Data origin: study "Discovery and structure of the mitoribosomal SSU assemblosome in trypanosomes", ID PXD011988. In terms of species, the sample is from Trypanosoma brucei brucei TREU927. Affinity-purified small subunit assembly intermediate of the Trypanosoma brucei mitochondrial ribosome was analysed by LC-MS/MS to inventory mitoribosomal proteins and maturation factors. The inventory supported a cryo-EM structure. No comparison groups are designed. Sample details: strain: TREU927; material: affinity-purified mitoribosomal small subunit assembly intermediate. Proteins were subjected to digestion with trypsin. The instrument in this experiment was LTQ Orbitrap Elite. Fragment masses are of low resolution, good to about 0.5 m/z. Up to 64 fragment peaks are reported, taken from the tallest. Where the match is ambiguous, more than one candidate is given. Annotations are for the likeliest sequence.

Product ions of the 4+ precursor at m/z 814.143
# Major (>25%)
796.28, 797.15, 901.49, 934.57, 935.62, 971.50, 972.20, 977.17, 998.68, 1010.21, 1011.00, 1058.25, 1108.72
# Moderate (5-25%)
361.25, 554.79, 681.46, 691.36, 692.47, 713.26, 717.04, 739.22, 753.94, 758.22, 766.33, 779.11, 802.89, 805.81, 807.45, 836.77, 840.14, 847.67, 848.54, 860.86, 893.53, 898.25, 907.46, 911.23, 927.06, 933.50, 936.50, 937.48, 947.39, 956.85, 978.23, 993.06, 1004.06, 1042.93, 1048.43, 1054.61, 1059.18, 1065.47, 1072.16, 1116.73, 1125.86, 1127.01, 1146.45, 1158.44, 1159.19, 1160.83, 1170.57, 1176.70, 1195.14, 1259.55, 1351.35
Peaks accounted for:
y6	691.36
y18^2	972.20
y20^2 +GD	1058.25
y22^2 +TV	1158.44
y26^2	1351.35
b22^2	1160.83
y9 or b18^2	934.57
Putative IDs:
- ILVQVGEEATVGDAVC[Carbamidomethyl]LIVDEASGVNSDEVK and a potassium ion in place of a proton (+37.956 Da), position not fixed by the fragments: 0.40